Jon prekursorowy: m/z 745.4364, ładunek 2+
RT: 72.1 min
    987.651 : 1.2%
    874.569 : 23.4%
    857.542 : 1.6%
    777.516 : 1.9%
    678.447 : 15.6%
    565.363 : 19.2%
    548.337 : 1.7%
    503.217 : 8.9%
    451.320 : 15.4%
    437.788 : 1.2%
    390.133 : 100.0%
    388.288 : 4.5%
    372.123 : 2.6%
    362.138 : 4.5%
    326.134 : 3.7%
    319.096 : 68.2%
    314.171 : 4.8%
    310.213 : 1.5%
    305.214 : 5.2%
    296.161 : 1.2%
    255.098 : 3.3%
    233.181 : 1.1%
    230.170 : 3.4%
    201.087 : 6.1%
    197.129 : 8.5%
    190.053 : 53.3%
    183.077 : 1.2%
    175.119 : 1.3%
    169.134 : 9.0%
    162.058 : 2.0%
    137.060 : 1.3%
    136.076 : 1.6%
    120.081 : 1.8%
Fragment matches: 162.058 [a_1], 169.134 [int. PV-28], 183.077 [int. EA-18], 190.053 [b_1], 197.129 [int. PV], 201.087 [int. EA], 255.098 [b_2-64], 296.161 [int. EAL-18], 305.214 [intact tag], 310.213 [int. IPV], 314.171 [int. EAL], 319.096 [b_2], 326.134 [b_3-64], 362.138 [a_3], 372.123 [b_3-18], 390.133 [b_3], 437.788 [y_5(2+)], 451.320 [y_1], 503.217 [b_4], 548.337 [y_2-17], 565.363 [y_2], 678.447 [y_3], 777.516 [y_4], 857.542 [y_5-17], 874.569 [y_5], 987.651 [y_6]
Suggested sequence: (ac)-M(ox)EALIPVINK(tmtpro), firm, 99%
Molecular formula: C61[13C]7H117N13[15N]2O19S
Intensity explained: 96%
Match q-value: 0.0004
From protein: Dynamin-1-like protein (Dnm1l, O35303)
Protein positions: 1-10

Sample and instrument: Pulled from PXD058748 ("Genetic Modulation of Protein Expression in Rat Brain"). Derived from Rattus norvegicus. Recorded for this sample: material: whole brain. The digest was prepared with trypsin. These are HCD spectra acquired on Orbitrap Fusion.